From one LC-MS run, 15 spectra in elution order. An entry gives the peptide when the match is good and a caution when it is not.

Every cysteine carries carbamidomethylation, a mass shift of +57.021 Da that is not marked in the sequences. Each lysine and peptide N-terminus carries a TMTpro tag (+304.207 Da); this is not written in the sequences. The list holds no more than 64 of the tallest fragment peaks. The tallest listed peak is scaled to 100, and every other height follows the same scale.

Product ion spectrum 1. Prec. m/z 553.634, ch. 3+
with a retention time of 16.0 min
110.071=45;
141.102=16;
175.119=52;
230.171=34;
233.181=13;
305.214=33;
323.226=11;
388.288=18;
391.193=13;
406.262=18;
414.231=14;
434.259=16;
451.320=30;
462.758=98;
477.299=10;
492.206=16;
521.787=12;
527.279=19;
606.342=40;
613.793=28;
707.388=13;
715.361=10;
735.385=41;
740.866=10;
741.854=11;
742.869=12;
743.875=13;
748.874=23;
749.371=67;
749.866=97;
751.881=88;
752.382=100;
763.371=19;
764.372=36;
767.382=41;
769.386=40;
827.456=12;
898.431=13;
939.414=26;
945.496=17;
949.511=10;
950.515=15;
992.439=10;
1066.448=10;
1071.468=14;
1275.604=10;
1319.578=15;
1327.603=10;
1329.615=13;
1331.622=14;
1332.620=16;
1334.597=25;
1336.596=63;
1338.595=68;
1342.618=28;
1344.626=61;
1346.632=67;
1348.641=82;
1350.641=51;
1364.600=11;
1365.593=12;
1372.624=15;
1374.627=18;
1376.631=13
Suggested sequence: TAEEPPQEK, carrying a sodium ion in place of a proton (+21.982 Da) at an undetermined site (very likely, 90%)
Assigned peaks: 451.320 (y1), 827.456 (y4), 414.231 (y4(2+)), 462.758 (y5(2+)), 527.279 (y6(2+)), 406.262 (b1), 477.299 (b2), 606.342 (b3), 735.385 (b4), 707.388 (a4), 305.214 (tag ion)

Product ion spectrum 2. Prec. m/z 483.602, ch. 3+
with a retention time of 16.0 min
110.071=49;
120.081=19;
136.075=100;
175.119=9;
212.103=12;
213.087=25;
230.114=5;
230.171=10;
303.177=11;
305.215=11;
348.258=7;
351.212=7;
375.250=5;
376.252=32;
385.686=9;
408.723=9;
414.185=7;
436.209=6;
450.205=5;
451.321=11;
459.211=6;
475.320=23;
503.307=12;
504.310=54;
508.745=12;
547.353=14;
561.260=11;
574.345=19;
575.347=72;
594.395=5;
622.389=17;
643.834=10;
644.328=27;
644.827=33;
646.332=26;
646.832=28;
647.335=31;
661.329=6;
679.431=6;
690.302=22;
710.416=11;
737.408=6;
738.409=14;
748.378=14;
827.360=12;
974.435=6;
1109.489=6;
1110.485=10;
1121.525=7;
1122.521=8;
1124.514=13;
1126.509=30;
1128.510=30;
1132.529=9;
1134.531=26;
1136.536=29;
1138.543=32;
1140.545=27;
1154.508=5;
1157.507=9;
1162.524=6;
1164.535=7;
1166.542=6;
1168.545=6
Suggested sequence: AQEDEVK + a sodium ion in place of a proton (+21.982 Da) (site open) (toss-up, 40%) / none of these (toss-up, 60%)
Assigned peaks: 451.321 (y1), 351.212 (y3(2+)), 408.723 (y4(2+)), 376.252 (b1), 504.310 (b2), 748.378 (b4), 348.258 (a1), 305.215 (tag ion)

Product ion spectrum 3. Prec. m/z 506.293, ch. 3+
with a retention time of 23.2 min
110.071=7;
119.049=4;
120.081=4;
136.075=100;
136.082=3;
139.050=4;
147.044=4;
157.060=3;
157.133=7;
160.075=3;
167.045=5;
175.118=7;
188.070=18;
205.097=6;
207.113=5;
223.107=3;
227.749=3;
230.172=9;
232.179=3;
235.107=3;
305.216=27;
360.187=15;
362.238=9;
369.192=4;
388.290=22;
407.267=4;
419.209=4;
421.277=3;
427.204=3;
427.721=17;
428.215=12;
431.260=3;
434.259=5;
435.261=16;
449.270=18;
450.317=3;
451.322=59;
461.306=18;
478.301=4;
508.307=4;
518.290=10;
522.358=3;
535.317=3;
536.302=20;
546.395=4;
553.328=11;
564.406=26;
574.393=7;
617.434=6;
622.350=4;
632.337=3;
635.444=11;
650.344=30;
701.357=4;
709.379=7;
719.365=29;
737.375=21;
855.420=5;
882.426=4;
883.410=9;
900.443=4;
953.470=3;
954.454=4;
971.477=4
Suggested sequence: unassigned

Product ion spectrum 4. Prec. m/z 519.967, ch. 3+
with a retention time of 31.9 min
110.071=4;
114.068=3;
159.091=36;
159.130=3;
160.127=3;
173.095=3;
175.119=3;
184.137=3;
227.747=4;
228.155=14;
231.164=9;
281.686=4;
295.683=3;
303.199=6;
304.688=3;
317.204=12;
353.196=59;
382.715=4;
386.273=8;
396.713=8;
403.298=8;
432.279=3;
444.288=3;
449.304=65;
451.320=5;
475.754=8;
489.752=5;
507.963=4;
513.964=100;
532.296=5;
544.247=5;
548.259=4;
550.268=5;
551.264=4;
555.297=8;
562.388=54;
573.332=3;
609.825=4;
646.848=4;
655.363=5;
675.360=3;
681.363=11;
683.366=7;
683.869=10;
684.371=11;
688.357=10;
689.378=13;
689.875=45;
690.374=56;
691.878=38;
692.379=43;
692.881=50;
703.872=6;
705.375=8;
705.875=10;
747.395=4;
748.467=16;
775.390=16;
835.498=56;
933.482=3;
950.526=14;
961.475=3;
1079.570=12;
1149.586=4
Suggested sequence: REDSWQK with an M+1 precursor (very likely, 90%)
Backbone bonds with an ion: 6 of 6 | Order not shown by the fragments: none
Assigned peaks: 451.320 (y1), 231.164 (b1(2+)), 295.683 (b2(2+)), 353.196 (b3(2+)), 396.713 (b4(2+)), 489.752 (b5(2+)), 475.754 (y5-17(2+)), 573.332 (b2-17), 688.357 (b3-17), 775.390 (b4-17), 961.475 (b5-17), 159.091 (immonium W)

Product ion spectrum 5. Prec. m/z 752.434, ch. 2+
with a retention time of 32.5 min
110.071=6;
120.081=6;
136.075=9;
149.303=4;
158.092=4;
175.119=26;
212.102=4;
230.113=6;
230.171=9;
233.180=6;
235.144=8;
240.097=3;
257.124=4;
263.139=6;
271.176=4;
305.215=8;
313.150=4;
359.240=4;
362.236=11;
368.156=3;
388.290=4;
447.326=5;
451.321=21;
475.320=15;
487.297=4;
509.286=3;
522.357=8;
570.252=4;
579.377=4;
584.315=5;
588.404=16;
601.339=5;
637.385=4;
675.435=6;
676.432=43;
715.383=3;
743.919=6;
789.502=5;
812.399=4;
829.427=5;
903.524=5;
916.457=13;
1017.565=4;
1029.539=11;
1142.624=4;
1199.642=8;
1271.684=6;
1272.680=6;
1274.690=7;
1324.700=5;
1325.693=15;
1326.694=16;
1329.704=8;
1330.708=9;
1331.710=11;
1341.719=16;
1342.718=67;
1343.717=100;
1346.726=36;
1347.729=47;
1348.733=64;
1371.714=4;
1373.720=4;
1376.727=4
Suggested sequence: GLLSNNNQALR (near certain, 99%)
Backbone bonds with an ion: 9 of 10 | Specificity: one end was not made by the enzyme | Order not shown by the fragments: A9-L10
Assigned peaks: 175.119 (y1), 359.240 (y3), 487.297 (y4), 601.339 (y5), 715.383 (y6), 829.427 (y7), 916.457 (y8), 1029.539 (y9), 1142.624 (y10), 362.236 (b1), 475.320 (b2), 588.404 (b3), 675.435 (b4), 903.524 (b6), 1017.565 (b7), 158.092 (y1-17), 271.176 (y2-17), 584.315 (y5-17), 812.399 (y7-17), 1199.642 (b9-17), 447.326 (a2), 743.919 (precursor-17(2+)), 305.215 (tag ion)

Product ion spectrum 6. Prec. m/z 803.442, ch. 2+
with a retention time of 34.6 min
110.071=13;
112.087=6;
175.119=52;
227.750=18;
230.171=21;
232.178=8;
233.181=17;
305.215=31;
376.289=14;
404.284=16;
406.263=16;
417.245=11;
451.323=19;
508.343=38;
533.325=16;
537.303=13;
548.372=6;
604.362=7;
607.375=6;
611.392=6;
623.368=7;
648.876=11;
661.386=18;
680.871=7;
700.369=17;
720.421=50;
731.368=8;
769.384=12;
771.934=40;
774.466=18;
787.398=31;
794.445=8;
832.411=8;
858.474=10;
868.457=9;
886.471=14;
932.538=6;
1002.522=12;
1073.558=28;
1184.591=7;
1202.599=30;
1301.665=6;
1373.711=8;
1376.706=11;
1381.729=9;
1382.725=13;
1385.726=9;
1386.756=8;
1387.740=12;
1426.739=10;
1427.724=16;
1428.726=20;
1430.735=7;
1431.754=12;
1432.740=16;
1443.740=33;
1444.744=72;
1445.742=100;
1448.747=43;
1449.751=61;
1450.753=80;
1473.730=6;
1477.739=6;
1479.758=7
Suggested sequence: VEAGITGQELER (near certain, 99%)
Backbone bonds with an ion: 9 of 11 | Specificity: one end was not made by the enzyme | Order not shown by the fragments: Q8-E9, L10-E11
Assigned peaks: 175.119 (y1), 417.245 (y3), 731.368 (y6), 832.411 (y7), 1002.522 (y9), 1073.558 (y10), 1202.599 (y11), 404.284 (b1), 533.325 (b2), 604.362 (b3), 661.386 (b4), 774.466 (b5), 932.538 (b7), 1431.754 (b11), 1184.591 (y11-18), 376.289 (a1), 112.087 (immonium R-17), 305.215 (tag ion)

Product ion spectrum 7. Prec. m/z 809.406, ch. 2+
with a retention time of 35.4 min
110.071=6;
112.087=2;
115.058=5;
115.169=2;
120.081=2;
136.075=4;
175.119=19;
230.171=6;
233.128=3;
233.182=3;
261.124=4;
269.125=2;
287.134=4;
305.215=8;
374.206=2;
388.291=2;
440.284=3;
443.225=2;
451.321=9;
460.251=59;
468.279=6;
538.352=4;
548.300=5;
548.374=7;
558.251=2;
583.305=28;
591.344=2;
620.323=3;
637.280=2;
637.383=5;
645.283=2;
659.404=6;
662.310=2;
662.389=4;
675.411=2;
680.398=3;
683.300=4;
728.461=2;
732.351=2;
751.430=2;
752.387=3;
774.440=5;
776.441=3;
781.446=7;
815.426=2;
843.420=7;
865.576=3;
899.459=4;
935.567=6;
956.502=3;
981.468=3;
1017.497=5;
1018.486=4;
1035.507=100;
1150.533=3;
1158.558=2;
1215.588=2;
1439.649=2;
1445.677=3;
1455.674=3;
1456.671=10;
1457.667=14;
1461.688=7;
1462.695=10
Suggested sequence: YDPYLSDGVER (near certain, 99%)
Backbone bonds with an ion: 7 of 10 | Specificity: one end was not made by the enzyme | Order not shown by the fragments: P3-Y4, S6-D7, V9-E10
Assigned peaks: 175.119 (y1), 460.251 (y4), 662.310 (y6), 1035.507 (y9), 1150.533 (y10), 468.279 (b1), 583.305 (b2), 843.420 (b4), 956.502 (b5), 1158.558 (b7), 1215.588 (b8), 287.134 (y2-17), 443.225 (y4-17), 558.251 (y5-17), 645.283 (y6-17), 1017.497 (y9-18), 1018.486 (y9-17), 440.284 (a1), 815.426 (a4), 233.128 (int. PY-28), 261.124 (int. PY), 374.206 (int. PYL), 112.087 (immonium R-17), 136.075 (immonium Y), 305.215 (tag ion)

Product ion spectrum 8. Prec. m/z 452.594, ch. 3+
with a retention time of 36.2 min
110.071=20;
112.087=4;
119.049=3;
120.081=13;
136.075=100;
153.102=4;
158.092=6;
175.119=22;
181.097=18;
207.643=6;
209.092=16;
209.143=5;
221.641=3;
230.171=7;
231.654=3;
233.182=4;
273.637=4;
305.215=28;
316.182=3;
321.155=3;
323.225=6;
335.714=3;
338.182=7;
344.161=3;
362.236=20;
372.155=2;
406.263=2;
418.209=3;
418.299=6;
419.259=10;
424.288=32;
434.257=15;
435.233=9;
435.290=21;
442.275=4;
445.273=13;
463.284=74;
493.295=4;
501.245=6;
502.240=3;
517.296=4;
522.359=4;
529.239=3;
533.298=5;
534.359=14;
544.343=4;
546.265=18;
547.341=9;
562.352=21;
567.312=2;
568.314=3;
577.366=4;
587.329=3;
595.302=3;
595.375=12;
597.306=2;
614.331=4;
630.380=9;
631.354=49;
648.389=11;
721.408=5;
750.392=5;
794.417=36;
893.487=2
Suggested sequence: GTVYLT(-h2o)PYR (very likely, 90%)
Backbone bonds with an ion: 7 of 8 | Order not shown by the fragments: L5-T6
Assigned peaks: 175.119 (y1), 338.182 (y2), 435.233 (y3), 631.354 (y5), 316.182 (y5(2+)), 794.417 (y6), 893.487 (y7), 362.236 (b1), 463.284 (b2), 562.352 (b3), 158.092 (y1-17), 321.155 (y2-17), 418.209 (y3-17), 501.245 (y4-17), 614.331 (y5-17), 445.273 (b2-18), 544.343 (b3-18), 435.290 (a2), 534.359 (a3), 153.102 (int. T(-h2o)P-28), 181.097 (int. T(-h2o)P), 344.161 (int. T(-h2o)PY), 112.087 (immonium R-17), 136.075 (immonium Y), 305.215 (tag ion)

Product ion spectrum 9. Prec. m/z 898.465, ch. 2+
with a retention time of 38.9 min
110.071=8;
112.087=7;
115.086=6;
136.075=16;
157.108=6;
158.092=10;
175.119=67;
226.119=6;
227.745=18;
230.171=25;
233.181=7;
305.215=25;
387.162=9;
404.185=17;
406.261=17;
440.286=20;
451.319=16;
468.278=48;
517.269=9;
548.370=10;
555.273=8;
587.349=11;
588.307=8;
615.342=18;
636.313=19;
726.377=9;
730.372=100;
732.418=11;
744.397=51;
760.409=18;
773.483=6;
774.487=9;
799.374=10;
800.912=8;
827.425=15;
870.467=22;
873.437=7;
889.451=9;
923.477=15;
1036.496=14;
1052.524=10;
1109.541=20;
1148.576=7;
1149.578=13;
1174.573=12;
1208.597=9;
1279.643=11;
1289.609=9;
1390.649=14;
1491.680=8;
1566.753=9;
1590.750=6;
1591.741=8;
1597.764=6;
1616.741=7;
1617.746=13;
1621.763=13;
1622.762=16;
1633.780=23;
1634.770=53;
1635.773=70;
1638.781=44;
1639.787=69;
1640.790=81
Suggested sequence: TTD(-h2o)GVYEGVAIGGDR (long shot, 30%) / TT(-h2o)DGVYEGVAIGGDR (long shot, 15%) / none of these (toss-up, 55%)
The fragments leave the site open.
Assigned peaks, taking the likeliest candidate: 175.119 (y1), 404.185 (y4), 517.269 (y5), 588.307 (y6), 744.397 (y8), 873.437 (y9), 1036.496 (y10), 1289.609 (y13), 1390.649 (y14), 406.261 (b1), 760.409 (b5), 923.477 (b6), 1052.524 (b7), 1109.541 (b8), 1208.597 (b9), 1279.643 (b10), 157.108 (y1-18), 158.092 (y1-17), 387.162 (y4-17), 726.377 (y8-18), 1174.573 (y12-18), 636.313 (y13-18(2+)), 732.418 (a5), 889.451 (precursor-18(2+)), 112.087 (immonium R-17), 136.075 (immonium Y), 305.215 (tag ion)

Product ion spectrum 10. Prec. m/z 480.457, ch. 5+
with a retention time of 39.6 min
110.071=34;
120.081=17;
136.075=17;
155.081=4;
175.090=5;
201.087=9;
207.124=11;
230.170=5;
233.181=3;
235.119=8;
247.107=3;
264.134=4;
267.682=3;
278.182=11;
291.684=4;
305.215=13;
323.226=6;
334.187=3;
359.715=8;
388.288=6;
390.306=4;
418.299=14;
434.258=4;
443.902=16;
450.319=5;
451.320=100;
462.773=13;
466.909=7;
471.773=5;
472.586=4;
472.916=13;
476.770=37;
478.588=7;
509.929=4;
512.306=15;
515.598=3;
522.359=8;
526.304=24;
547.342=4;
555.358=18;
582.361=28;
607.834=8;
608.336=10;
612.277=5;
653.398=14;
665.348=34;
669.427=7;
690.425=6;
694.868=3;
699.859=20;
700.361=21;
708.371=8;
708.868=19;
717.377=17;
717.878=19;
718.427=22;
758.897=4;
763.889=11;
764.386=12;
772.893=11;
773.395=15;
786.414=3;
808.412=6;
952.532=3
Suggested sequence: IHYPHVYDSQAEAMK with an M+1 precursor (near certain, 99%)
Backbone bonds with an ion: 13 of 14 | Order not shown by the fragments: P4-H5
Assigned peaks: 451.320 (y1), 582.361 (y2), 291.684 (y2(2+)), 653.398 (y3), 418.299 (b1), 555.358 (b2), 278.182 (b2(2+)), 718.427 (b3), 359.715 (b3(2+)), 952.532 (b5), 476.770 (b5(2+)), 526.304 (b6(2+)), 607.834 (b7(2+)), 665.348 (b8(2+)), 443.902 (b8(3+)), 708.868 (b9(2+)), 472.916 (b9(3+)), 772.893 (b10(2+)), 515.598 (b10(3+)), 808.412 (b11(2+)), 699.859 (b9-18(2+)), 763.889 (b10-18(2+)), 764.386 (b10-17(2+)), 390.306 (a1), 690.425 (a3), 201.087 (int. AE), 207.124 (int. PH-28), 235.119 (int. PH), 334.187 (int. PHV), 612.277 (int. PHVYD), 110.071 (immonium H), 136.075 (immonium Y), 305.215 (tag ion), 608.336 (b7(2+) M+1), 700.361 (b9-18(2+) M+1), 773.395 (b10(2+) M+1)

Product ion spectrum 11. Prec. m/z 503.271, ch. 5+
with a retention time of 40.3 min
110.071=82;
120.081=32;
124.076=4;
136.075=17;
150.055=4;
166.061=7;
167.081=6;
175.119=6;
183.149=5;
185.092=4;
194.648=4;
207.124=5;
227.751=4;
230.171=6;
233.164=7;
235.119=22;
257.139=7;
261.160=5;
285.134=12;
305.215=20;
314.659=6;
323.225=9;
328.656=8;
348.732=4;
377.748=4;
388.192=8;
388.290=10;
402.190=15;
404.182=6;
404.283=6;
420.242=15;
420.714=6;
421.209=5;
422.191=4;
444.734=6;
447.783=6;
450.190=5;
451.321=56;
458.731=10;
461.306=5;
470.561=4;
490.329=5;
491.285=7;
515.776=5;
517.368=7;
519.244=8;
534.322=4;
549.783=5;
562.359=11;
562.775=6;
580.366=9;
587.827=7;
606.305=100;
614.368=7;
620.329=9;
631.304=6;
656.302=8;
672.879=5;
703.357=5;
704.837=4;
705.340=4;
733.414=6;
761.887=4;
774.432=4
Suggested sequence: DADPHFHHFLLSQT(-h2o)EK (likely, 70%) / DADPHFHHFLLS(-h2o)QTEK (long shot, 10%) / DADPHFHHFLLSQTE(-h2o)K (long shot, 5%)
The fragments leave the site open.
Assigned peaks, taking the likeliest candidate: 451.321 (y1), 580.366 (y2), 420.242 (b1), 491.285 (b2), 606.305 (b3), 703.357 (b4), 420.714 (b5(2+)), 562.775 (b7(2+)), 631.304 (b8(2+)), 421.209 (b8(3+)), 704.837 (b9(2+)), 562.359 (y2-18), 774.432 (y4-17), 207.124 (int. PH-28), 233.164 (int. FL-28), 235.119 (int. PH), 257.139 (int. HF-28), 261.160 (int. FL), 285.134 (int. HF), 422.191 (int. HFH), 519.244 (int. PHFH), 110.071 (immonium H), 120.081 (immonium F), 305.215 (tag ion), 705.340 (b9(2+) M+1)

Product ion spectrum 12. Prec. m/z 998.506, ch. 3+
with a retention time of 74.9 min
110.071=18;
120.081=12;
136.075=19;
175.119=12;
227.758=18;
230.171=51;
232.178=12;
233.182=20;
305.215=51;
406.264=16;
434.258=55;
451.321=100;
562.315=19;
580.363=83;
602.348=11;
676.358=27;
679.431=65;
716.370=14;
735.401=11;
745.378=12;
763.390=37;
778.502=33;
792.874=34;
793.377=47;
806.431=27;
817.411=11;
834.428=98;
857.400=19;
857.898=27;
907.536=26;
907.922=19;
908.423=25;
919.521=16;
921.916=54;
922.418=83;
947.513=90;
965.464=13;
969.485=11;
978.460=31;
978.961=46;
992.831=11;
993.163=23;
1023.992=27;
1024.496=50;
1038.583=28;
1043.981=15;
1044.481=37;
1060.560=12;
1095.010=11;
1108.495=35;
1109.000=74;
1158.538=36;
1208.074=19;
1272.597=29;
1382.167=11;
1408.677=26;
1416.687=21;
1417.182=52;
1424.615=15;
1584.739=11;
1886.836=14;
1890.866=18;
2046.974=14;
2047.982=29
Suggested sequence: EQNSALPTSSQDEELMEVVEK with a sodium ion in place of a proton (+21.982 Da) (unlocalised) (very likely, 90%)
Assigned peaks: 451.321 (y1), 580.363 (y2), 679.431 (y3), 778.502 (y4), 907.536 (y5), 1038.583 (y6), 2046.974 (y15), 1023.992 (y15(2+)), 434.258 (b1), 562.315 (b2), 676.358 (b3), 763.390 (b4), 834.428 (b5), 947.513 (b6), 1584.739 (b12), 1208.074 (y19-17(2+)), 745.378 (b4-18), 406.264 (a1), 735.401 (a4), 806.431 (a5), 919.521 (a6), 992.831 (precursor-17(3+)), 305.215 (tag ion), 993.163 (precursor-17(3+) M+1), 1024.496 (y15(2+) M+1), 2047.982 (y15 M+1)

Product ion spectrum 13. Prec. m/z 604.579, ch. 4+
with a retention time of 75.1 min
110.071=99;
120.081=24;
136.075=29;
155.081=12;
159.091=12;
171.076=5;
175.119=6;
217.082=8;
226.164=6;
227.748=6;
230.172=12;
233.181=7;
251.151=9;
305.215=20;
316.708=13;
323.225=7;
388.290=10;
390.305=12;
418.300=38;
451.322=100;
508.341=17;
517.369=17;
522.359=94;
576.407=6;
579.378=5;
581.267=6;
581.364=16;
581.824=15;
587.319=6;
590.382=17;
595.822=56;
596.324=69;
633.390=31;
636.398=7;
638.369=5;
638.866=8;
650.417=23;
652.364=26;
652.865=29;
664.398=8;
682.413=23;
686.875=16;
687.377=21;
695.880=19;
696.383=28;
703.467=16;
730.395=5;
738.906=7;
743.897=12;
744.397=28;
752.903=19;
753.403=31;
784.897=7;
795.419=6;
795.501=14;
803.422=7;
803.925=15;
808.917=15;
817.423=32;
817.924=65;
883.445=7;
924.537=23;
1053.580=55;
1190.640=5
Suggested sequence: LYTLEEHLSNEMQAK with an M+1 precursor (near certain, 99%)
Backbone bonds with an ion: 14 of 14 | Order not shown by the fragments: none
Assigned peaks: 451.322 (y1), 226.164 (y1(2+)), 522.359 (y2), 650.417 (y3), 418.300 (b1), 581.364 (b2), 682.413 (b3), 795.501 (b4), 924.537 (b5), 1053.580 (b6), 1190.640 (b7), 595.822 (b7(2+)), 652.364 (b8(2+)), 695.880 (b9(2+)), 752.903 (b10(2+)), 817.423 (b11(2+)), 633.390 (y3-17), 664.398 (b3-18), 686.875 (b9-18(2+)), 743.897 (b10-18(2+)), 744.397 (b10-17(2+)), 808.917 (b11-17(2+)), 390.305 (a1), 251.151 (int. HL), 110.071 (immonium H), 136.075 (immonium Y), 305.215 (tag ion), 596.324 (b7(2+) M+1), 652.865 (b8(2+) M+1), 687.377 (b9-18(2+) M+1), 696.383 (b9(2+) M+1), 753.403 (b10(2+) M+1), 817.924 (b11(2+) M+1)

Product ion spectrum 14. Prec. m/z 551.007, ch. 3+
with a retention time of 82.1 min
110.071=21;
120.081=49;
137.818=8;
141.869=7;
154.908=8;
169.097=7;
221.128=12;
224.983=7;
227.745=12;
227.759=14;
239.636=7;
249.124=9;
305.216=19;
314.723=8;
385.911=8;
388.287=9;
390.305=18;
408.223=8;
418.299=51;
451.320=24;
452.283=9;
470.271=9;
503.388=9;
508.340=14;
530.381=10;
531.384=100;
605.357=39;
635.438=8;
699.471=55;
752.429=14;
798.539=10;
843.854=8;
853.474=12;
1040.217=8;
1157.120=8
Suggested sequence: LLPAVTFD(-h2o)GK (very likely, 90%)
Backbone bonds with an ion: 8 of 9 | Order not shown by the fragments: P3-A4
Assigned peaks: 451.320 (y1), 508.340 (y2), 605.357 (y3), 752.429 (y4), 853.474 (y5), 418.299 (b1), 531.384 (b2), 699.471 (b4), 798.539 (b5), 390.305 (a1), 503.388 (a2), 169.097 (int. PA), 221.128 (int. TF-28), 249.124 (int. TF), 120.081 (immonium F), 305.216 (tag ion)

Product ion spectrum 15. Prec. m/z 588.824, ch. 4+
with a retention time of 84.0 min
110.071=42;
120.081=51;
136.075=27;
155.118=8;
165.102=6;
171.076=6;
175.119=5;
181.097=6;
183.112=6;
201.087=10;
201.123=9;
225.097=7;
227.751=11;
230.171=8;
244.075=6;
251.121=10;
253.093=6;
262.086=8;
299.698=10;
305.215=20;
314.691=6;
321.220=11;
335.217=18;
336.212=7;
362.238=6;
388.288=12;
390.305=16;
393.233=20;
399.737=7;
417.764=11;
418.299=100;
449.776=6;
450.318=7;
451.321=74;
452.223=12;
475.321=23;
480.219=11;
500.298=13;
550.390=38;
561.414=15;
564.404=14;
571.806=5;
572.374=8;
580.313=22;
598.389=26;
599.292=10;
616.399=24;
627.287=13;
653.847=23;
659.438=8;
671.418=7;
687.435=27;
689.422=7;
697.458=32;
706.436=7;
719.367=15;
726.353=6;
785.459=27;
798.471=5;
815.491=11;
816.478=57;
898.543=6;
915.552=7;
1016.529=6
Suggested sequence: LPTAEVMFCTLNT(-h2o)HK (very likely, 85%) / none of these (long shot, 15%)
Backbone bonds with an ion: 12 of 14 | Order not shown by the fragments: P2-T3, T13-H14
Assigned peaks: 451.321 (y1), 671.418 (y3), 336.212 (y3(2+)), 785.459 (y4), 393.233 (y4(2+)), 898.543 (y5), 449.776 (y5(2+)), 500.298 (y6(2+)), 580.313 (y7(2+)), 653.847 (y8(2+)), 719.367 (y9(2+)), 418.299 (b1), 616.399 (b3), 687.435 (b4), 816.478 (b5), 915.552 (b6), 571.806 (y7-17(2+)), 598.389 (b3-18), 798.471 (b5-18), 390.305 (a1), 659.438 (a4), 201.087 (int. AE), 244.075 (int. CT-18), 262.086 (int. CT), 110.071 (immonium H), 120.081 (immonium F), 305.215 (tag ion)

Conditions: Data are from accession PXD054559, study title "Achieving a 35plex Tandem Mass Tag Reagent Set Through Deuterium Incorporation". Sample species: Homo sapiens. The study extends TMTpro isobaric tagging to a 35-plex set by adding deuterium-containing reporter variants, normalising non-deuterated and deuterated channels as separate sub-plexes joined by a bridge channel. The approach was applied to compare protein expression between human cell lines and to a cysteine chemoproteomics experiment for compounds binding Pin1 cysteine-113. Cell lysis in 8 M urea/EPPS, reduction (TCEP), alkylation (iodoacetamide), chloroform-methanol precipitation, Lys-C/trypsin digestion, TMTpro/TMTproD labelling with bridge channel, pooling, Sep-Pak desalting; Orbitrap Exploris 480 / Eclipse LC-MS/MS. The protease here was trypsin. Peptides were fragmented with HCD.